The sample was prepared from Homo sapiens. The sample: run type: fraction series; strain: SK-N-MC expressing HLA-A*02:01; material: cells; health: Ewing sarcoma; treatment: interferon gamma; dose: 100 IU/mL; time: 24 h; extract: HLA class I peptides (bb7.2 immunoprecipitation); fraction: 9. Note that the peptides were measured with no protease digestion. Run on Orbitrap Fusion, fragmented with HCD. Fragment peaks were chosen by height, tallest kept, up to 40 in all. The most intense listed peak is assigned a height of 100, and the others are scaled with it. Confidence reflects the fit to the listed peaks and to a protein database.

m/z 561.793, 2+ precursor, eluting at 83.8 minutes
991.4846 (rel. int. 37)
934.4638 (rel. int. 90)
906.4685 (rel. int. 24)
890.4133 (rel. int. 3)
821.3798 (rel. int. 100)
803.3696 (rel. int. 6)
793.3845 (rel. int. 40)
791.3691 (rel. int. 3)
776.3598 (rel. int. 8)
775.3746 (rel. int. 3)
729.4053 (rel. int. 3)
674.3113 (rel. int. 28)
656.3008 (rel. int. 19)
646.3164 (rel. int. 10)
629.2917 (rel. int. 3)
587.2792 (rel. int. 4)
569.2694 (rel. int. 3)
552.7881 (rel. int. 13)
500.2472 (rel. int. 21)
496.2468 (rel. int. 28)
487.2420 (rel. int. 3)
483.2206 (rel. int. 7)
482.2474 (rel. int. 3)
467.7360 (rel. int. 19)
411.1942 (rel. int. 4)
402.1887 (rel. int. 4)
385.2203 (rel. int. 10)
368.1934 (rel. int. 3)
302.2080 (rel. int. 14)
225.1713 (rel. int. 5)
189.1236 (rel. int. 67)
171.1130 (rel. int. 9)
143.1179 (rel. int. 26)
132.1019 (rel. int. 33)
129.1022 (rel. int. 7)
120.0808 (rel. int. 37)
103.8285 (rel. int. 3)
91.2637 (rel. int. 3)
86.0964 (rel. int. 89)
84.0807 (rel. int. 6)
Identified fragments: y1 +L at 132.1019, y2 +G at 189.1236, y3 +L at 302.2080, b3 +RLD at 385.2203, b4 +D at 500.2472, b5 +S at 587.2792, b6 +S at 674.3113, b7 +F at 821.3798, b7^2+ at 411.1942, b8 +L at 934.4638, b8^2+ at 467.7360, b9 +G at 991.4846, b9^2+ at 496.2468, y2-18 at 171.1130, b3-17 at 368.1934, b4-17 at 483.2206, b5-18 at 569.2694, b6-18 at 656.3008, b7-18 at 803.3696, b7-18^2+ at 402.1887, b9-18^2+ at 487.2420, a6 at 646.3164, a7 at 793.3845, a8 at 906.4685, precursor-18^2+ at 552.7881, imm(L/I) at 86.0964, imm(F) at 120.0808
Rank 1: RLDDSSFLGL
Estimated confidence: 99%
Also possible: none
Modifications: none | Elemental formula: C49H79N13O17 | Theoretical neutral mass: 1121.5717 Da | Explained intensity: 91% | Backbone bonds with an ion: 7 of 9 | Observed mass: 1121.571 Da | Order not shown by the fragments: R1-D3